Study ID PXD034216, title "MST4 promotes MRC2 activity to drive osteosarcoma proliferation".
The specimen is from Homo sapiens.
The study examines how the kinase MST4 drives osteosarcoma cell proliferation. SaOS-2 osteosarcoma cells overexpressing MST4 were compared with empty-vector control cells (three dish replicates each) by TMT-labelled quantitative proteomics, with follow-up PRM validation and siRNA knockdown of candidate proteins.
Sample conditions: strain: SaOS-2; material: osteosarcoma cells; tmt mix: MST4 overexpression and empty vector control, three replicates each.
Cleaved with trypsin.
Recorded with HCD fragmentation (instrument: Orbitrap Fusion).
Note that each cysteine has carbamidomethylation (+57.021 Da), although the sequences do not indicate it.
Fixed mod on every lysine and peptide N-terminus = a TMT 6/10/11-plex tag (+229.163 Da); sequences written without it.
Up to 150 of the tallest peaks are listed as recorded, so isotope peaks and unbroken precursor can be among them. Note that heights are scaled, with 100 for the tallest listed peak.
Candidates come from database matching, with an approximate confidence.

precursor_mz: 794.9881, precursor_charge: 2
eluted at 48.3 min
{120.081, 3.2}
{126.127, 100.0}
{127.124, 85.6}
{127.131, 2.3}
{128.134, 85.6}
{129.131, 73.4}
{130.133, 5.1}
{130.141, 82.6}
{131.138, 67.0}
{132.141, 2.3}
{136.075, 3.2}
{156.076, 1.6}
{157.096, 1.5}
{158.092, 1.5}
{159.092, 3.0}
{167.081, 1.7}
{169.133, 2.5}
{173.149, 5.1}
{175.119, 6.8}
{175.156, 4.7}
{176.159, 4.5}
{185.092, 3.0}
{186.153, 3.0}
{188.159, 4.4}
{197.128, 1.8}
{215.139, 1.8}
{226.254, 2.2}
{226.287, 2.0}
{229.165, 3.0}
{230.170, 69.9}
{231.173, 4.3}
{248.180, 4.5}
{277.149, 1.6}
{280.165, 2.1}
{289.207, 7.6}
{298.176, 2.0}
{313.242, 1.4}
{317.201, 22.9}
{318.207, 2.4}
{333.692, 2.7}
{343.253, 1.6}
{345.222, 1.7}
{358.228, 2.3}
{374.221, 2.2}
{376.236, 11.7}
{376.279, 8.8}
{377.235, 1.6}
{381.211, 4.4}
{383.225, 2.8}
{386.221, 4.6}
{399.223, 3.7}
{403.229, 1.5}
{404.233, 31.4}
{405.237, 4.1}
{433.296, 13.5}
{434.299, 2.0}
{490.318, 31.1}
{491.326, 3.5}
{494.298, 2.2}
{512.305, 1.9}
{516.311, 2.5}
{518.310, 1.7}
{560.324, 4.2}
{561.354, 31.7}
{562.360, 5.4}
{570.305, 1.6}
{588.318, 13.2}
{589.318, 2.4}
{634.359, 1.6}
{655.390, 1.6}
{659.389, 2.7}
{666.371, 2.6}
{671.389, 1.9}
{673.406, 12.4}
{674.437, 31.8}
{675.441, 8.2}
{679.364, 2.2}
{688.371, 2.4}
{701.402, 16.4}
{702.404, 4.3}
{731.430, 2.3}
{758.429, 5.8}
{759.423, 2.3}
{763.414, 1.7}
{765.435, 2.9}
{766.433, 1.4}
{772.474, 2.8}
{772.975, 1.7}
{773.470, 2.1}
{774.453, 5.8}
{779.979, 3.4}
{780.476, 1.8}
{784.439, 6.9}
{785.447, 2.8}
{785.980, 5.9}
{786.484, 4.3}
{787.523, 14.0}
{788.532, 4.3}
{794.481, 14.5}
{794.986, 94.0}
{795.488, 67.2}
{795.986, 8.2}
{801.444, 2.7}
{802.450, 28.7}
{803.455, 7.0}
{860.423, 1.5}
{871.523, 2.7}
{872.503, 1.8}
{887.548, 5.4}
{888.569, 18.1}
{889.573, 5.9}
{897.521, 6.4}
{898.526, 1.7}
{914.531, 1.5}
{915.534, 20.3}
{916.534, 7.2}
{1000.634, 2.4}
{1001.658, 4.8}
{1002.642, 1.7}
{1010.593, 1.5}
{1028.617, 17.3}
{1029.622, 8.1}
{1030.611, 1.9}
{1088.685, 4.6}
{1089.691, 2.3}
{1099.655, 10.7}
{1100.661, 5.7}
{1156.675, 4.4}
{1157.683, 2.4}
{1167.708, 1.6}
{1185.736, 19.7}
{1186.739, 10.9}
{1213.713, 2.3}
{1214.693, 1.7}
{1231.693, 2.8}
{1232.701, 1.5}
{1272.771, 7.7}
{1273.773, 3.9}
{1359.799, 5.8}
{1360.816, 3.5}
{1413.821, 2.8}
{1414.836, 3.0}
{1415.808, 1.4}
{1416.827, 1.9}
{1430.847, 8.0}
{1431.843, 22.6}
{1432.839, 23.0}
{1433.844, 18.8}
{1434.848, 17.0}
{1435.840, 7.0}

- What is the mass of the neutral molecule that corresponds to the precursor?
  Neutral mass = 2 × (m/z − 1.00728) = 1587.962 Da.

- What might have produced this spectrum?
  SSPSLTILAGGK, probability 99%

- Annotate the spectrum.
  reporter (126.127), p++ (794.986), reporter (128.134), reporter (127.124), reporter (130.141), reporter (129.131), tag ion (230.170), p++ 13C (795.488), reporter (131.138), y5 (674.437), y4 (561.354), b2 (404.233), y3 (490.318), b6 (802.450), b1 (317.201), b7 (915.534), y10 (1185.736), y7 (888.569), b8 (1028.617), b5 (701.402), y6 (787.523), y2 (433.296), b4 (588.318), a5 (673.406), a2 (376.236), y10 13C (1186.739), b9 (1099.655), y1 (376.279), y5 13C (675.441), p++ 13C2 (795.986), b8 13C (1029.622), y11 (1272.771), a1 (289.207), b7 13C (916.534), b6 13C (803.455), b6-H2O (784.439), b7-H2O (897.521), p-H2O++ (785.980), y7 13C (889.573), a6 (774.453), b9 13C (1100.661), y4 13C (562.360), reporter (130.133), y8 (1001.658), y9 (1088.685), b2-H2O (386.221), b10 (1156.675), b5 13C (702.404), y6 13C (788.532), tag ion 13C (231.173), p-H2O++ 13C (786.484), a4 (560.324), b2 13C (405.237), y11 13C (1273.773), internal PSLT (399.223), y3 13C (491.326), internal SP (185.092), b6-H2O 13C (785.447), b4 13C (589.318), b10 13C (1157.683), b1 13C (318.207), reporter (127.131), reporter 13C (132.141), y9 13C (1089.691), internal PSL-H2O (280.165), internal PSL (298.176), y2 13C (434.299), internal PSLTI (512.305), internal LT (215.139), internal LT-H2O (197.128), internal SP-H2O (167.081), b7-H2O 13C (898.526), b4-H2O (570.305), internal SP-CO (157.096)

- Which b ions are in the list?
  b1, b2, b4, b5, b6, b7, b8, b9 and b10.